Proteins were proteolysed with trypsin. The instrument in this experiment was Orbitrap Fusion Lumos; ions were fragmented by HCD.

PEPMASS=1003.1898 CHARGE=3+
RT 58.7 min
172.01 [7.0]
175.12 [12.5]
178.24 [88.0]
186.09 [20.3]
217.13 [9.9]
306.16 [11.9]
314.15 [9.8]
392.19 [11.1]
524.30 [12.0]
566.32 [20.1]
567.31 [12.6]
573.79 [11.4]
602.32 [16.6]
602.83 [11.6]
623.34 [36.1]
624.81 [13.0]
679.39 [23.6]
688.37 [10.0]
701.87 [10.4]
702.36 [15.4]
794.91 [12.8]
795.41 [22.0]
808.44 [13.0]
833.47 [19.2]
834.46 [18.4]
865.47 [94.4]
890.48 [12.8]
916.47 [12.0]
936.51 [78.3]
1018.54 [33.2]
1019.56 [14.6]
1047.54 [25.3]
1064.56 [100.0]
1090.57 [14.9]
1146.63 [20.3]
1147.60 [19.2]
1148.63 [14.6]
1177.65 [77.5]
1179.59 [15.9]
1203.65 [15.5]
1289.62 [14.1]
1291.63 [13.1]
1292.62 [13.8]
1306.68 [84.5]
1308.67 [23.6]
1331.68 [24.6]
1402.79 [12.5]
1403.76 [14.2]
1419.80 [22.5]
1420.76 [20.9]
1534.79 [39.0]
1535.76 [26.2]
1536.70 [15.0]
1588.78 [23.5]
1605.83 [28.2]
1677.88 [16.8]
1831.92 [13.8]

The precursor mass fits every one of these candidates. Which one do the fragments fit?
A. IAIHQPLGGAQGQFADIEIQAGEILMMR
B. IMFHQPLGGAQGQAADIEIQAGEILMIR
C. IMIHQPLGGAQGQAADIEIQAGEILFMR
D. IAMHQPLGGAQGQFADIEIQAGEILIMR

IMIHQPLGGAQGQAADIEIQAGEILFMR, choice C.

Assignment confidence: 99%
Annotated peaks: 175.12 y1; 306.16 y2; 566.32 y4; 679.39 y5; 808.44 y6; 865.47 y7; 936.51 y8; 1064.56 y9; 1177.65 y10; 1306.68 y11; 1534.79 y13; 1605.83 y14; 623.34 b5; 833.47 b7; 890.48 b8; 1018.54 b10; 1146.63 b11; 1203.65 b12; 602.32 b12++; 1331.68 b13; 701.87 b14++; 1588.78 b16; 794.91 b16++; 1047.54 y9-NH3; 217.13 a2; 186.09 QG internal; 795.41 b16++ iso1